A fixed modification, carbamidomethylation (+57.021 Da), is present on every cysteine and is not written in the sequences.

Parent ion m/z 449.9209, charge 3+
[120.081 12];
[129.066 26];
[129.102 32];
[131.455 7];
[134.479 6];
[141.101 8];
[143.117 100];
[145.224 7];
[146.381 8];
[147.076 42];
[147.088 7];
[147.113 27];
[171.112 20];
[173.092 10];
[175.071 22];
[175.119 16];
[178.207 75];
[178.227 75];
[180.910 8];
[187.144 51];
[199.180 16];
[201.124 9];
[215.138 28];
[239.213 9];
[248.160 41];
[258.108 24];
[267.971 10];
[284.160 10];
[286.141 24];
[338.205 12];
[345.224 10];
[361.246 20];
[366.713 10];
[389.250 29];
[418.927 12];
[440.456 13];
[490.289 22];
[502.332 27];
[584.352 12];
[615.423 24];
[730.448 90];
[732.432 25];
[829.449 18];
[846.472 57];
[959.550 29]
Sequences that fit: {"SSTLINK[GG]EITK": 0.99}
Chemical formula: C57H102N16O21; Precursor error: +0.2 ppm; Bonds covered: 8 of 10; Taxon: Homo sapiens; Observed mass: 1346.741 Da; Order not shown by the fragments: T3-L4
Peak annotations:
* 147.113 = y1
* 248.160 = y2
* 361.246 = y3
* 490.289 = y4
* 732.432 = y5
* 366.713 = y5 2+
* 846.472 = y6
* 959.550 = y7
* 175.071 = b2
* 129.102 = y1-H2O
* 829.449 = y6-NH3
* 258.108 = b3-H2O
* 147.076 = a2

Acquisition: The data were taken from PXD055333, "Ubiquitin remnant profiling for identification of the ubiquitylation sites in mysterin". The sample originates from Homo sapiens. Sample details: strain: HEK293T; material: cells; genotype: mysterin RING finger mutant (H4014N) overexpression; extract: K-ε-GG ubiquitin remnant peptide enrichment. Enzymatic digestion was performed using trypsin. The spectra come from Orbitrap Fusion Lumos, and fragmentation was by HCD.